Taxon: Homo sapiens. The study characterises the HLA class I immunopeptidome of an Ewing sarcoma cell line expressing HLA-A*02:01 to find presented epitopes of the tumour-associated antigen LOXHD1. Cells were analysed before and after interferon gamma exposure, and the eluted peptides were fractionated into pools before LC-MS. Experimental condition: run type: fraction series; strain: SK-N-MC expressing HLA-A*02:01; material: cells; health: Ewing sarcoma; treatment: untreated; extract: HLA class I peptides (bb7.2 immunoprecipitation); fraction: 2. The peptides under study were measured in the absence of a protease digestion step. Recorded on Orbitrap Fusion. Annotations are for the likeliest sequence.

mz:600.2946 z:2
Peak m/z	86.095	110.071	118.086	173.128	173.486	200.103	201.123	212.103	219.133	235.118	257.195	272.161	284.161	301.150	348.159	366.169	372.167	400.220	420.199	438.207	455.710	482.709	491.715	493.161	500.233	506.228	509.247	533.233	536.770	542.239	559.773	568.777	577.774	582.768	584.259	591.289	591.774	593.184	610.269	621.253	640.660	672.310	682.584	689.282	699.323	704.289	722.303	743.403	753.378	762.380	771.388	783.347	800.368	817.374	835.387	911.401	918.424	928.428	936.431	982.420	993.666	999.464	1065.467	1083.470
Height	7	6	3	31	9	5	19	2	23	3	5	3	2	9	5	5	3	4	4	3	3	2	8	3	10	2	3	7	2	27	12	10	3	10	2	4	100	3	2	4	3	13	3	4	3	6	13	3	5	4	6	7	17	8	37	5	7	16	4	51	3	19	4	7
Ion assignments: 86.095 = imm. L/I, 110.071 = imm. H, 173.128 = a2, 200.103 = internal AQ, 201.123 = b2, 212.103 = internal PN, 235.118 = internal HP, 272.161 = b3, 301.150 = y3, 372.167 = internal YAH, 400.220 = b4, 420.199 = y4-H2O, 438.207 = y4, 500.233 = y9²⁺, 509.247 = y5, 591.289 = prec-H2O²⁺, 672.310 = y6, 762.380 = b7, 783.347 = y7-NH3, 800.368 = y7, 911.401 = y8-NH3, 928.428 = y8, 999.464 = y9
Suggested sequence: SLAQQYAHPNA (99%)
Calculated monoisotopic mass: 1198.5731 Da
Precursor mass error: +1.3 ppm
Cleavages seen: 7 of 10
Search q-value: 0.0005
From protein: Ataxin-2 (ATXN2, Q99700)
Protein's organism: Homo sapiens
Order taken from the database: S1-L2, P9-A11